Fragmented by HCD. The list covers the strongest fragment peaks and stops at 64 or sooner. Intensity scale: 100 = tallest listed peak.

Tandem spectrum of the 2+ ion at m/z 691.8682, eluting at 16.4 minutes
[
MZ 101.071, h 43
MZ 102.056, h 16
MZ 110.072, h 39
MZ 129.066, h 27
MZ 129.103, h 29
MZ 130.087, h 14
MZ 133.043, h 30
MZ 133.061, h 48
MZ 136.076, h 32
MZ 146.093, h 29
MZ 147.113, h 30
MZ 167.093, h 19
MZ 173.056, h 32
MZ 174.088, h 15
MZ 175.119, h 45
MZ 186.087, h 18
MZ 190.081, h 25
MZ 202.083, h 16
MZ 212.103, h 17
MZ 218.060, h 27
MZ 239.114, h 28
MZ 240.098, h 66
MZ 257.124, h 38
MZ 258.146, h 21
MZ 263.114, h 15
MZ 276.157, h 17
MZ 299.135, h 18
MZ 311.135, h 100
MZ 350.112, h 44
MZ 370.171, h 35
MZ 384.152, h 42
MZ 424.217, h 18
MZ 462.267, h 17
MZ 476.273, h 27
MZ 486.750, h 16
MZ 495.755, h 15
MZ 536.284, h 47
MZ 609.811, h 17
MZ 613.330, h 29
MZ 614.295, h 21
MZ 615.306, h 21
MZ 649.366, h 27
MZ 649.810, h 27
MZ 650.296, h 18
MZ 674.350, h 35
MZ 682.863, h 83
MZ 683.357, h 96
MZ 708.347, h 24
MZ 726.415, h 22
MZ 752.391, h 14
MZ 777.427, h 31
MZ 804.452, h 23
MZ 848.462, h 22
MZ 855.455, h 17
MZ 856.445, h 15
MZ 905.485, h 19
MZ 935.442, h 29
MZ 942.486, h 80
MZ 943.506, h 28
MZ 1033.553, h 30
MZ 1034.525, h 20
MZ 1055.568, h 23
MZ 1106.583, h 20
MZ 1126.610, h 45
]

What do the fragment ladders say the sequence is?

Precursor at m/z 691.8682 and 2+, hence neutral mass 1381.722 Da.

y ions in order from the C-terminus, measured from water plus a proton (19.018):
y1 147.113: +128.095 = K
y2 276.157: +129.044 = E
y4 476.273: +200.116 = a gap that may be L/I + S, or T + V (this step gives no order)
y5 613.330: +137.057 = H
y6 726.415: +113.085 = L/I
y7 855.455: +129.040 = E
y8 942.486: +87.031 = S
y9 1055.568: +113.082 = L/I
y10 1126.610: +71.042 = A
Subtract the last y ion from the whole peptide (MH+): 256.12 = a mass that would fit Q + Q

These steps get as far as [256.12]ALSELH[200.116]EK, leaving the gaps open. Any L could be I.

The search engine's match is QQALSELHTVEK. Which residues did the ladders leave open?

256.12 = QQ (calculated 256.117)
200.116 = TV (calculated 200.116)
Peptide mass: 1381.720 Da (calculated).

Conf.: firm, 99%
Peak annotations: b3-NH3+ 311.135 | p-NH3++ 683.357 | p-H2O++ 682.863 | y8+ 942.486 | b2-NH3+ 240.098 | y10+ 1126.610 | a1+ 101.071 | Imm-H 110.072 | b2+ 257.124 | y1+ 147.113 | y1-H2O+ 129.103 | y5+ 613.330 | b2-H2O+ 239.114 | y4+ 476.273 | y9+ 1055.568 | y6+ 726.415 | y2-H2O+ 258.146 | b4-NH3+ 424.217 | b11-H2O++ 609.811 | y2+ 276.157 | y7+ 855.455 | Imm-E 102.056 | b9-H2O++ 495.755 | y1-NH3+ 130.087 | b7-H2O+ 752.391